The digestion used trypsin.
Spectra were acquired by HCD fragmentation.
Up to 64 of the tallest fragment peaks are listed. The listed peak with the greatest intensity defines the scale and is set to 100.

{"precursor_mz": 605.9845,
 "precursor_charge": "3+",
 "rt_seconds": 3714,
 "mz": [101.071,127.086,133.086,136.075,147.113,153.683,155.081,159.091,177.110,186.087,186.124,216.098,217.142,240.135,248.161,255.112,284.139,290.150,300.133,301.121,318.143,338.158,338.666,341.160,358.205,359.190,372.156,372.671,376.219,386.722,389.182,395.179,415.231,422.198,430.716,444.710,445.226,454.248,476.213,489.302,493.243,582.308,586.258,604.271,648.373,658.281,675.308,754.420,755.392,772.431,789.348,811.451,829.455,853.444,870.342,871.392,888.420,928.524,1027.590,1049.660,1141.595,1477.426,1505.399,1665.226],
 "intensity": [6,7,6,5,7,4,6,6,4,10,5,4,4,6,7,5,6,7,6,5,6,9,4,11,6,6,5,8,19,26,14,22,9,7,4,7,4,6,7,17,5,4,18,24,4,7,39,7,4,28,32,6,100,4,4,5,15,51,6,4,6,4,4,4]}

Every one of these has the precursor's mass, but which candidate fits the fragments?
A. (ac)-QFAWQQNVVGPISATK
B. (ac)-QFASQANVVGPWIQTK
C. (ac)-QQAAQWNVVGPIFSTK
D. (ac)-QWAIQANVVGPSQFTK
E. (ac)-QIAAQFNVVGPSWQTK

Result: B, (ac)-QFASQANVVGPWIQTK. Matches (b and y ions) = 4 for A, 17 for B, 2 for C, 2 for D and 3 for E.

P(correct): 0.99
Peak labels:
ion	m/z
y7	829.455
y8	928.524
b6	675.308
b7	789.348
y6	772.431
y6 2+	386.722
b5	604.271
y3	376.219
b5-H2O	586.258
y4	489.302
b8	888.420
b3	389.182
int(GPW)	341.160
int(AN)	186.087
y7 2+	415.231
b6-NH3	658.281
y1	147.113
int(GP-CO)	127.086
a2	290.150
b4	476.213
y6-H2O	754.420
y2	248.161
int(GP)	155.081
b2-H2O	300.133
y3-H2O	358.205
b2	318.143
y7-H2O	811.451
W immonium	159.091
y9	1027.590
y3-NH3	359.190
Q immonium	101.071
int(PW)	284.139
b8-NH3	871.392
b3-NH3	372.156
b2-NH3	301.121
int(SQ)	216.098